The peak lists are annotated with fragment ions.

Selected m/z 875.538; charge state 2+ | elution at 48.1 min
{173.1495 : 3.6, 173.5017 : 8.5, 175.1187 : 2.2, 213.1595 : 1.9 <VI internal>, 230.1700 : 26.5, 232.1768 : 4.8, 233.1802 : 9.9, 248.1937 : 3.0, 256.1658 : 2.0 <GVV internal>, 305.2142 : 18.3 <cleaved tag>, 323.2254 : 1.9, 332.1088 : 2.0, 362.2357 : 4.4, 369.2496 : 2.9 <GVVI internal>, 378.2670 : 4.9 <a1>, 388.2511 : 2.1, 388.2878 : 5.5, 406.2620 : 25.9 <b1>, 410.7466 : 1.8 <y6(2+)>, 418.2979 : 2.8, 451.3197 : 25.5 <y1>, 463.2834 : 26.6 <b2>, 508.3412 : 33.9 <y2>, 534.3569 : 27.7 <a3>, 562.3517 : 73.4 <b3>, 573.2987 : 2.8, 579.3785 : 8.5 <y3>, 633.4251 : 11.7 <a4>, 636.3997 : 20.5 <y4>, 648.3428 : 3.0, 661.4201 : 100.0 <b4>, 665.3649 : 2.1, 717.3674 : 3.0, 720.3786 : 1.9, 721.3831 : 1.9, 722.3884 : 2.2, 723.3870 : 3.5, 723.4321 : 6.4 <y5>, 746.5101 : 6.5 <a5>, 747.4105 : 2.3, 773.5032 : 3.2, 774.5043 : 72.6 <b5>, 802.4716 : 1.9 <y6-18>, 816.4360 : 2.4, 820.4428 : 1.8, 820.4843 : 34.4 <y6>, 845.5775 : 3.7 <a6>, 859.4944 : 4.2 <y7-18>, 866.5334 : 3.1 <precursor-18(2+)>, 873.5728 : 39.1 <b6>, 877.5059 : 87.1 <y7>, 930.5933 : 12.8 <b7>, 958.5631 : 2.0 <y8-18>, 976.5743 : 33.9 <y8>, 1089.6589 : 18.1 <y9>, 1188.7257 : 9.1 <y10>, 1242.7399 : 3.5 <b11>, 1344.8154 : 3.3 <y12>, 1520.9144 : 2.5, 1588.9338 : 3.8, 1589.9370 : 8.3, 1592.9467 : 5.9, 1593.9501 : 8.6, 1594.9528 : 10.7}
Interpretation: (tmtpro)-TGVVIVGPSGAGK(tmtpro)
Confidence: 0.99
Other candidates: n/a
Formula: C66[13C]14H138N16[15N]4O22
Calculated mass: 1749.0646 Da
Intensity explained: 83%
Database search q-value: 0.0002
Neutral mass: 1749.061 Da

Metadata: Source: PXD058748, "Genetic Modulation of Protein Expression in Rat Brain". Sample species: Rattus norvegicus. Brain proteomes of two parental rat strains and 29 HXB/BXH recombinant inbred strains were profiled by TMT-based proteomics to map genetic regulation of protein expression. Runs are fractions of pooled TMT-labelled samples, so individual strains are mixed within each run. The sample: material: whole brain. The sample was digested using trypsin. Mass spectrometer Orbitrap Fusion, fragmentation HCD.